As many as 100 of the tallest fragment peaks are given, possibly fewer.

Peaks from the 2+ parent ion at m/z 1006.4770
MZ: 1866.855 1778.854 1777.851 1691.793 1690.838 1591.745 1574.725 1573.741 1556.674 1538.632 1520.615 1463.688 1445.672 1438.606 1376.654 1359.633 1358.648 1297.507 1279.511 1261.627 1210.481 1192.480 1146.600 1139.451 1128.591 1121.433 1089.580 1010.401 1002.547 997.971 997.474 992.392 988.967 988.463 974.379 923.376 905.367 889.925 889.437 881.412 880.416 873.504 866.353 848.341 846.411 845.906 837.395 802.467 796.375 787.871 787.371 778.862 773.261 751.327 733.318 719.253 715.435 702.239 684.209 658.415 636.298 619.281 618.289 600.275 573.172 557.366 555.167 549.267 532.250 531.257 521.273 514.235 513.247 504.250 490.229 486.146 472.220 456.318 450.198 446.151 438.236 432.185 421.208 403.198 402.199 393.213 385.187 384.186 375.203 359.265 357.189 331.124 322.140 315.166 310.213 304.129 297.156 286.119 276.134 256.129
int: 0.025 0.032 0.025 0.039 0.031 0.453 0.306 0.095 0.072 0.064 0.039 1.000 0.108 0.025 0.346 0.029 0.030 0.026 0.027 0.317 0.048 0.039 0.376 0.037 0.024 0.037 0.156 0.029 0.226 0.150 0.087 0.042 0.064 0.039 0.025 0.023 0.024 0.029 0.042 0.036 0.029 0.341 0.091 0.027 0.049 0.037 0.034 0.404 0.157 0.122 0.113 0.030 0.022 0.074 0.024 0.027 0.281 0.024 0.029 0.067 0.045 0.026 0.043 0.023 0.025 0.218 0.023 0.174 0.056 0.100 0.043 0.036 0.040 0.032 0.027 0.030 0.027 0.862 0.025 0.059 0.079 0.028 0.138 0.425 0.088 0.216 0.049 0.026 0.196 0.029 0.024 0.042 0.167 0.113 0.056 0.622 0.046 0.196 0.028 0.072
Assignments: 359.265 y3, 456.318 y4, 557.366 y5, 658.415 y6, 715.435 y7, 802.467 y8, 873.504 y9, 1002.547 y10, 1089.580 y11, 1146.600 y12, 1261.627 y13, 1376.654 y14, 1463.688 y15, 1591.745 y16, 796.375 y16++, 845.906 y17++, 1777.851 y18, 322.140 b3, 421.208 b4, 549.267 b5, 636.298 b6, 751.327 b7, 866.353 b8, 923.376 b9, 1010.401 b10, 1139.451 b11, 1210.481 b12, 1297.507 b13, 1128.591 y12-H2O, 1358.648 y14-H2O, 1359.633 y14-NH3, 1445.672 y15-H2O, 1573.741 y16-H2O, 1574.725 y16-NH3, 787.371 y16-H2O++, 837.395 y17-NH3++, 880.416 y18-H2O++, 304.129 b3-H2O, 403.198 b4-H2O, 531.257 b5-H2O, 618.289 b6-H2O, 733.318 b7-H2O, 848.341 b8-H2O, 905.367 b9-H2O, 992.392 b10-H2O, 1121.433 b11-H2O, 1192.480 b12-H2O, 1279.511 b13-H2O, 1538.632 b16-H2O, 393.213 a4, 521.273 a5, 997.474 precursor-H2O++, 997.971 precursor-NH3++, 297.156 internal-SVQ-H2O, 310.213 internal-PIV, 315.166 internal-SVQ, 331.124 internal-QSD, 402.199 internal-SSVQ, 446.151 internal-QSDD, 787.871 y16-H2O++ isotope, 846.411 y17++ isotope, 1778.854 y18 isotope
Proposed peptide: FSSVQSDDGSEASGTTPIVK
Estimated confidence: 99%
Next best: none
Chemical formula: C84H134N22O35
Explained intensity: 85%
Bonds covered: 16 of 19
Source protein: Glycosyl transferase, group 1 (MXAN_2992, Q1D822)
Position in protein: 557-576
Species: Myxococcus xanthus
Order not shown by the fragments: F1-S2, I18-K20

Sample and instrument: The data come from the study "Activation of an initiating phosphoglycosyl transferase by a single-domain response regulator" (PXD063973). This sample is of Myxococcus xanthus DK 1622 origin. Recorded for this sample: strain: DK1622 background; material: cells. For digestion, trypsin was used. Fragmentation by HCD; spectra measured on Orbitrap Exploris 480.